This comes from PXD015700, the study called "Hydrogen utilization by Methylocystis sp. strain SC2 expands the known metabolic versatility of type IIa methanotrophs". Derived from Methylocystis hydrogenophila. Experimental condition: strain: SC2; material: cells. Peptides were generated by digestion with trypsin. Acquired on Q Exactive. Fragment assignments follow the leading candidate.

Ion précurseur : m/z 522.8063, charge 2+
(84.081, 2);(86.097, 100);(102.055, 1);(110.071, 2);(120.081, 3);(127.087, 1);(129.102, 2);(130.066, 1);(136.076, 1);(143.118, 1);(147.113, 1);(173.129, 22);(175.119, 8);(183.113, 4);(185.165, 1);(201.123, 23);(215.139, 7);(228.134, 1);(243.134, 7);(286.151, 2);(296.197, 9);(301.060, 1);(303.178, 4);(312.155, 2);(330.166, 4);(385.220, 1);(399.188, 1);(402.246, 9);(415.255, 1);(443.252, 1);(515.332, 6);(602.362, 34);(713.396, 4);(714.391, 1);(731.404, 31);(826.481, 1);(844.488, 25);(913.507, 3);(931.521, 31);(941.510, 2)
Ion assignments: 175.119 [y1] | 303.178 [y2] | 402.246 [y3] | 515.332 [y4] | 602.362 [y5] | 731.404 [y6] | 844.488 [y7] | 931.521 [y8] | 201.123 [b2] | 443.252 [b4] | 286.151 [y2-NH3] | 385.220 [y3-NH3] | 713.396 [y6-H2O] | 826.481 [y7-H2O] | 913.507 [y8-H2O] | 183.113 [b2-H2O] | 296.197 [b3-H2O] | 173.129 [a2] | 415.255 [a4] | 215.139 [int(LE-CO)] | 228.134 [int(VQ)] | 243.134 [int(LE)] | 312.155 [int(SLE-H2O)] | 330.166 [int(SLE)] | 86.097 [Imm-L/I] | 102.055 [Imm-E]
What it could be:
* ISLESIVQR - confident
Mods: none
Precursor mass error: +0.5 ppm
Explained intensity: 94%
Cleavages seen: 8 of 8
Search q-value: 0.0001
Order taken from the database: none